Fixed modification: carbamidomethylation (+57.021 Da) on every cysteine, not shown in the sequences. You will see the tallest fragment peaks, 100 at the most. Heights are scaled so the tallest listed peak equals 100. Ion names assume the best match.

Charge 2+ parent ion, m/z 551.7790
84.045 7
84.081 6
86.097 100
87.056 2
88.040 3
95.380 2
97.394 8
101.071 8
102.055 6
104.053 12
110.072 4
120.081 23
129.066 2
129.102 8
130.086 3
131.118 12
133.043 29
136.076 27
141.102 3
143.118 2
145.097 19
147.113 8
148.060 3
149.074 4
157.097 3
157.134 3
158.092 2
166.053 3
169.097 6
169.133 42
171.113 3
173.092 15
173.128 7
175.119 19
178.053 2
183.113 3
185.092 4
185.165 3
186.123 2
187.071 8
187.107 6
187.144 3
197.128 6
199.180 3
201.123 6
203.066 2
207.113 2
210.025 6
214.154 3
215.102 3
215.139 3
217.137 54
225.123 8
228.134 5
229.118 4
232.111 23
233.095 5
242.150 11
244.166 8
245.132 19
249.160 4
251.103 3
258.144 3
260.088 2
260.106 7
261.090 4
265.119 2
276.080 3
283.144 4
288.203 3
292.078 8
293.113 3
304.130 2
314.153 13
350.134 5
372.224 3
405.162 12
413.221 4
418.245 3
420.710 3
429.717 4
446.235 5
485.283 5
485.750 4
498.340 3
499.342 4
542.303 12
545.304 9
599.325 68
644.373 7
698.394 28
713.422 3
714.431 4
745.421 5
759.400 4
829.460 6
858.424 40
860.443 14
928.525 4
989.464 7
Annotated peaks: [(175.12, "y1 +R"), (485.28, "y4 +PNV"), (542.30, "y5 +G"), (599.33, "y6 +G"), (698.39, "y7 +V"), (858.42, "y8 +C"), (429.72, "y8++"), (989.46, "y9 +M"), (245.13, "b2 +IM"), (405.16, "b3 +C"), (158.09, "y1-NH3"), (217.14, "a2"), (129.10, "int VG-CO"), (157.10, "int VG"), (232.11, "int CV-CO"), (260.11, "int CV"), (292.08, "int MC"), (86.10, "immonium L/I"), (87.06, "immonium N"), (104.05, "immonium M"), (133.04, "immonium C(cam)")]
Call: IMCVGGPNVR (confidence 99%)
Modified residues: only the fixed ones
Elemental formula: C45H79N15O13S2
Cleavages seen: 7 of 9
Protein: 3-hydroxyanthranilate 3,4-dioxygenase (PLOB_00029329, A0ABN8NUX0)
Position in protein: 55-64
Organism: Porites lobata
Order not shown by the fragments: P7-V9
Probable second peptide in the scan: LQTDVQELR, charge 2, m/z 551.30; its peaks: b2 242.15, y2 288.20, y4 545.30, y5 644.37, y6 759.40, y7 860.44

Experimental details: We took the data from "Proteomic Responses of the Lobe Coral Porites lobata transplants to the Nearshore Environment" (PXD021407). organism=Porites lobata. Coral host S9 fraction in 6 M urea, centrifuged to remove zooxanthellae; reduced, alkylated, trypsin-digested; nanoLC C18 (5-35% acetonitrile, 90 min) on Q Exactive, top-20 DDA, triplicate injections, QC every 5th injection. Recorded for this sample: material: coral fragment; extract: host S9 post-mitochondrial protein fraction, tryptic digest. The proteins underwent trypsin digestion. The spectra come from Q Exactive, and fragmentation was by HCD.